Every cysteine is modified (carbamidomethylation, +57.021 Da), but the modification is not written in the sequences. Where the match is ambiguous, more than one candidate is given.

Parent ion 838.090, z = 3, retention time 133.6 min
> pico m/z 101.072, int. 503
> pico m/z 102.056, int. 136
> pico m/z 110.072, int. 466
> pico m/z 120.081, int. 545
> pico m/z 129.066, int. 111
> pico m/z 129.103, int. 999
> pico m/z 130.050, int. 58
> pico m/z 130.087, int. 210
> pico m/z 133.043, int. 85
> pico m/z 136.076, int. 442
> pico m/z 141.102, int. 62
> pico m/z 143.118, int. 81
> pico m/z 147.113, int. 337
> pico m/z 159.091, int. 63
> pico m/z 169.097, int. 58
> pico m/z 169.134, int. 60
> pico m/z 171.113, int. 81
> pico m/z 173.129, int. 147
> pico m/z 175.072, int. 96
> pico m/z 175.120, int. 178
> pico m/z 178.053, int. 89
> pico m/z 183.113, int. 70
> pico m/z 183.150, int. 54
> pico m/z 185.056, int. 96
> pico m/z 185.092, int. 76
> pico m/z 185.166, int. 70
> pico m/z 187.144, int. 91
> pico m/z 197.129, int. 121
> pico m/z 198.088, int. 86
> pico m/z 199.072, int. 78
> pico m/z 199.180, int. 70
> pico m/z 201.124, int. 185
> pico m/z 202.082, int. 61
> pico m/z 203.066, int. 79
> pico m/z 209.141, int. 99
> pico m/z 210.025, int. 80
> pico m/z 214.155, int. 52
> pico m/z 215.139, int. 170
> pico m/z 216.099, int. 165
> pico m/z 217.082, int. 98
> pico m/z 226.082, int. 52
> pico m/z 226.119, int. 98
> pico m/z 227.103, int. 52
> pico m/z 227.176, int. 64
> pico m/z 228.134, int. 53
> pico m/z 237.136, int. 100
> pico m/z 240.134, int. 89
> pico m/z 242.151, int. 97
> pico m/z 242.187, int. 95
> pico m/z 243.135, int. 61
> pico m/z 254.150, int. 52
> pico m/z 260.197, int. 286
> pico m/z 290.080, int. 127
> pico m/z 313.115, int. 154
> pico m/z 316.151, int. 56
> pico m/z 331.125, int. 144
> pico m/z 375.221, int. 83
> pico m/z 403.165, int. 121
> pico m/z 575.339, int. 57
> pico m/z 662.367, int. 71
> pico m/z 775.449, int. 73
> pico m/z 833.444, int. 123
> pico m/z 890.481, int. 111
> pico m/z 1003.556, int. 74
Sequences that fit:
1) DSQICELKYDKQIDLSTVDLK selected as M+1, probability 65%
2) DSQICELKYDKQ(+0.98)IDLSTVDLK, probability 25%
Deamidation and a 13C precursor both add about 1 Da.
Source protein: Mesencephalic astrocyte-derived neurotrophic factor (MANF, P55145) | Location: 113-133 | Neutral mass: 2511.248 Da (M+1 peak)
Peak annotations (first sequence): immonium Q = 101.072 | immonium E = 102.056 | y1-H2O+ = 129.103 | y1-NH3+ = 130.087 | immonium C(cam) = 133.043 | immonium Y = 136.076 | y1+ = 147.113 | a2+ = 175.072 | b2-H2O+ = 185.056 | b2+ = 203.066 | y2-H2O+ = 242.187 | y2+ = 260.197 | b3-H2O+ = 313.115 | int(DLS) = 316.151 | b3+ = 331.125 | y3+ = 375.221 | int(ICE) = 403.165 | y5+ = 575.339 | y6+ = 662.367 | y7+ = 775.449 | y14++ = 833.444 | y8+ = 890.481 | y9+ = 1003.556

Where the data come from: The specimen is from Homo sapiens. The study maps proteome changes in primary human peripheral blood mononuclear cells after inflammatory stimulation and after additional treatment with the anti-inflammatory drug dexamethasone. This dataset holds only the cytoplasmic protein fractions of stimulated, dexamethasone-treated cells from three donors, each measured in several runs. Experimental condition: material: peripheral blood mononuclear cells; treatment: inflammatory stimulation plus dexamethasone; extract: cytoplasmic proteins. Proteins were cut into peptides with trypsin. Ions fragmented via HCD.